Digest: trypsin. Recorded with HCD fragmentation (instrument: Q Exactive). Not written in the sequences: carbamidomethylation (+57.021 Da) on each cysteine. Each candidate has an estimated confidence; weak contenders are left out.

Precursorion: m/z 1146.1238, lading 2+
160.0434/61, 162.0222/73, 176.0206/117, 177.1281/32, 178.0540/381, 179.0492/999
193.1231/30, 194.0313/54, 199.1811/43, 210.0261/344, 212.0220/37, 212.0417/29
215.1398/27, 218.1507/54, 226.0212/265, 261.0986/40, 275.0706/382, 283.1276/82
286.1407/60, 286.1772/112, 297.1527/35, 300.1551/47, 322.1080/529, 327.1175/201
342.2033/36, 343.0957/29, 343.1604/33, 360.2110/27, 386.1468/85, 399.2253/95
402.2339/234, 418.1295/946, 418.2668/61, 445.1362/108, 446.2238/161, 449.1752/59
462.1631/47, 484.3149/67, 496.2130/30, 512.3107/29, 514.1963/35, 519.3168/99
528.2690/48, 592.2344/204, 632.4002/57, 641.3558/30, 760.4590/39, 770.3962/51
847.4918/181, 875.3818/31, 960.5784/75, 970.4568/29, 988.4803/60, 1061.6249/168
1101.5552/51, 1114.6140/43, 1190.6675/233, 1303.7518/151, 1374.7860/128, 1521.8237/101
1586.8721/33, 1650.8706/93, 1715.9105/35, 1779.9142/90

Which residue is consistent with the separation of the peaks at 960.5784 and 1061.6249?
The peaks are 101.0465 apart, matching threonine (T) with residue mass 101.0477.

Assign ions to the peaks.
{"1190.6675": "y11", "847.4918": "y8", "1061.6249": "y10", "1303.7518": "y12", "1374.7860": "y13", "1521.8237": "y14", "519.3168": "y5", "399.2253": "b4", "1650.8706": "y15", "1779.9142": "y16", "960.5784": "y9", "484.3149": "a5", "418.2668": "y4", "286.1407": "int LDG", "632.4002": "y6", "218.1507": "y2", "770.3962": "b7", "1101.5552": "b10", "300.1551": "int GLE", "199.1811": "a2", "760.4590": "y7", "342.2033": "b3", "1715.9105": "y16-64", "1586.8721": "y15-64", "641.3558": "b6", "970.4568": "b9-18", "512.3107": "b5"}

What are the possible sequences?
LLDGLEEM(ox)ALETLSQLTSIAK (90%)

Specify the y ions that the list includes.
y2, y4, y5, y6, y7, y8, y9, y10, y11, y12, y13, y14, y15 and y16.